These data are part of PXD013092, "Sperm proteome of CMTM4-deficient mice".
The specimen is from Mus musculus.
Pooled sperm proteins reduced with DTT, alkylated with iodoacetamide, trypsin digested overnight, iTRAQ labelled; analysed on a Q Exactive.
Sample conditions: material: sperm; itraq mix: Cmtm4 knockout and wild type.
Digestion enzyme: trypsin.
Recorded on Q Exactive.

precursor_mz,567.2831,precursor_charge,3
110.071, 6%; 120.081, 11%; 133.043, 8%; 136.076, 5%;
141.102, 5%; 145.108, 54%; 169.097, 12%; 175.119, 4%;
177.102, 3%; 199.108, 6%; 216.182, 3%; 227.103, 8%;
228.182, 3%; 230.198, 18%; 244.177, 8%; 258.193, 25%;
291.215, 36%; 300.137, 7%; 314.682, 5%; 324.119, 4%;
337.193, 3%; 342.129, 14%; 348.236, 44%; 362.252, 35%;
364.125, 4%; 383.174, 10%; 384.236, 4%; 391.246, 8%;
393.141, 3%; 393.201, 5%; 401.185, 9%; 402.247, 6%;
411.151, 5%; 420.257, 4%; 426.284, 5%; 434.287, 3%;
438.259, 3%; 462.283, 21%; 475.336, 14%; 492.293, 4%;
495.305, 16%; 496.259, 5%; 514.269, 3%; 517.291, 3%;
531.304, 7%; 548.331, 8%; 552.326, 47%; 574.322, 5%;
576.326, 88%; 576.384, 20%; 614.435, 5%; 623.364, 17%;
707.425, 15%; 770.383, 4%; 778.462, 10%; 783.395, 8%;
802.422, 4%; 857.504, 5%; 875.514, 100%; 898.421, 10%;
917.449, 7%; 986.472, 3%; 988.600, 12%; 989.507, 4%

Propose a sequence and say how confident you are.
[iTRAQ4plex]-VFANPEDC[Carbamidomethyl]AGFGK[iTRAQ4plex]
Chance of being right: 99%

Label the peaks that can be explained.
576.326	b4
145.108	intact tag
552.326	y4
348.236	y2
291.215	y1
462.283	b3
623.364	y5
495.305	y3
342.129	PED internal
120.081	immonium F
898.421	y7
244.177	b1
783.395	y6
391.246	b2
548.331	a4
133.043	immonium C(cam)
917.449	b7
324.119	PED-H2O internal
802.422	b6
216.182	a1
434.287	a3